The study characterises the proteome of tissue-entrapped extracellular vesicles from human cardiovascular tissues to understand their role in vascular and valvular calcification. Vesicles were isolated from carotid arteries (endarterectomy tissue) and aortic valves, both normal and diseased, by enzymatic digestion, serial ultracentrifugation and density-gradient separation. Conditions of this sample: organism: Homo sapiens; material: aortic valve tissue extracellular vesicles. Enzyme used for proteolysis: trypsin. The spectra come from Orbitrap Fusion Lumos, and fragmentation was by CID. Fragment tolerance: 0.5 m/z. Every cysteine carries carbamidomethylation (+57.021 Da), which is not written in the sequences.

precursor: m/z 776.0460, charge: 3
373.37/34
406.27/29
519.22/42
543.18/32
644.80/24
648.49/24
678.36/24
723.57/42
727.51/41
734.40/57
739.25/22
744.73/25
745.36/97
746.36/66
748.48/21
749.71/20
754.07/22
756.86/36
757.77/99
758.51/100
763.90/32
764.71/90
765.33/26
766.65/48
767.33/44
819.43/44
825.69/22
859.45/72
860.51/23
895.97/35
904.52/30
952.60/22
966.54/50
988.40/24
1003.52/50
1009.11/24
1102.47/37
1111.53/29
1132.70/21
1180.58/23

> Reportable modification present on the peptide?
Modifications to report: none.

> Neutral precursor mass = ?
2325.116 Da, where the mass equals 3 times (m/z − 1.00728).

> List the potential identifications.
YELLGTGFTELNENPGAQSASK
Confidence in the match: 99%

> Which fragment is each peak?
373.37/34 y8^2
406.27/29 b3
519.22/42 b4
543.18/32 ?
644.80/24 ?
648.49/24 y7
678.36/24 ?
723.57/42 y14^2
727.51/41 ?
734.40/57 b7 or b13^2
739.25/22 ?
744.73/25 ?
745.36/97 y8
746.36/66 ?
748.48/21 ?
749.71/20 ?
754.07/22 ?
756.86/36 ?
757.77/99 ?
758.51/100 ?
763.90/32 ?
764.71/90 ?
765.33/26 ?
766.65/48 ?
767.33/44 ?
819.43/44 ?
825.69/22 y16^2
859.45/72 y9
860.51/23 y9 iso1
895.97/35 ?
904.52/30 ?
952.60/22 ?
966.54/50 ?
988.40/24 y10
1003.52/50 ?
1009.11/24 ?
1102.47/37 y11
1111.53/29 b10
1132.70/21 ?
1180.58/23 ?

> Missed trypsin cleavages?
Missed cleavages: none.

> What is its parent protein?
Uncharacterized protein (NCTC503_02177, A0A4U9RNF7, Hathewaya histolytica), residues 19 to 40 (not unique: other genes encoding it, 1).

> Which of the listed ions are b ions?
b3, b4 and b10.

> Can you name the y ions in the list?
y7, y8, y9, y10, y11, y14 and y16.